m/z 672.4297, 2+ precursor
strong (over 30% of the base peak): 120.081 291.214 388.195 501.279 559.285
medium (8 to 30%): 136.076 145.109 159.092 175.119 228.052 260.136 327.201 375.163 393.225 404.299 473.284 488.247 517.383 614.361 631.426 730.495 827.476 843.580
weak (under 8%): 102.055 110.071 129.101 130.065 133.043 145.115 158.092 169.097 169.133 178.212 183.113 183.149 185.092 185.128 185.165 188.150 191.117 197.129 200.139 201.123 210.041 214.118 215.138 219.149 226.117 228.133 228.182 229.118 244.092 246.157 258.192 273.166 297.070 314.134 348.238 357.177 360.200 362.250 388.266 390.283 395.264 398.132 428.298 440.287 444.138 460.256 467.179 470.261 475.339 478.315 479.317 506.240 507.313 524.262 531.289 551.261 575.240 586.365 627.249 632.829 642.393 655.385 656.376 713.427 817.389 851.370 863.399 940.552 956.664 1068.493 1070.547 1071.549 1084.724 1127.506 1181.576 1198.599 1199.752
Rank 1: (+144.10)-DQLIVNLLK(+144.10) (prob. 99%)
Mods: an iTRAQ 4-plex tag on the N-terminus and an iTRAQ 4-plex tag on K9 | Formula: C56[13C]6H110N14[15N]2O16 | Explained intensity: 41% | Protein: L-lactate dehydrogenase A chain (Ldha, P06151) | Protein positions: 6-14 | Observed mass: 1342.845 Da
Assigned peaks: 145.109 tag ion | 260.136 b1 | 291.214 y1 | 327.201 IVN internal | 360.200 a2 | 388.195 b2 | 404.299 y2 | 440.287 LIVN internal | 473.284 a3 | 501.279 b3 | 517.383 y3 | 586.365 a4 | 614.361 b4 | 631.426 y4 | 713.427 b5 | 730.495 y5 | 827.476 b6 | 843.580 y6 | 940.552 b7 | 956.664 y7 | 1084.724 y8

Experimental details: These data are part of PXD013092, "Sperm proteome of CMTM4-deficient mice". The biological material was derived from Mus musculus. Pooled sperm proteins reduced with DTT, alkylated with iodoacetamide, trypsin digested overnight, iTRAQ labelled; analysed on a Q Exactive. Experimental condition: material: sperm; itraq mix: Cmtm4 knockout and wild type. Cleavage enzyme: trypsin. Instrument | Q Exactive.